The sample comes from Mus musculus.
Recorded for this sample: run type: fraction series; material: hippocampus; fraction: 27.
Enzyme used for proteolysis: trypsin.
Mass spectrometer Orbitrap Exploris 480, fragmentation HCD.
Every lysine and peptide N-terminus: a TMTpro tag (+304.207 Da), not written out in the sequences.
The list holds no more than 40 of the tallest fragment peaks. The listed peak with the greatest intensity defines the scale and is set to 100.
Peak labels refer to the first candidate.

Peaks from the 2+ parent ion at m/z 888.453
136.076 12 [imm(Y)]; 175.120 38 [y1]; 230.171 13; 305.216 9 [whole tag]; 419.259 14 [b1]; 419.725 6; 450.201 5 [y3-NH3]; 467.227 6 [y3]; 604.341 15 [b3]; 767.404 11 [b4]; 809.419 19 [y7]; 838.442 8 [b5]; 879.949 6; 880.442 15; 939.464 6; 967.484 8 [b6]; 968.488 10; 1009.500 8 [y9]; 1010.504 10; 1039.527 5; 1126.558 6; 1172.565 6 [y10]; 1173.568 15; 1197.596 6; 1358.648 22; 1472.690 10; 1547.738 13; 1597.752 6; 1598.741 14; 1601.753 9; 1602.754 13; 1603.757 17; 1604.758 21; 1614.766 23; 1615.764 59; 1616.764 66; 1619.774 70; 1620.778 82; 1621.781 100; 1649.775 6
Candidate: NGQYAEASALYER, confident, 99%
Modifications: only the fixed ones | Calculated monoisotopic mass: 1774.8811 Da | Intensity explained: 20% | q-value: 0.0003 | From protein: Isoform 2 of Mitochondrial import receptor subunit TOM34 (Tomm34, Q9CYG7-2) | Position in protein: 22-34 | Precursor neutral mass: 1774.891 Da | Order taken from the database: G2-Q3, A7-L10, Y11-E12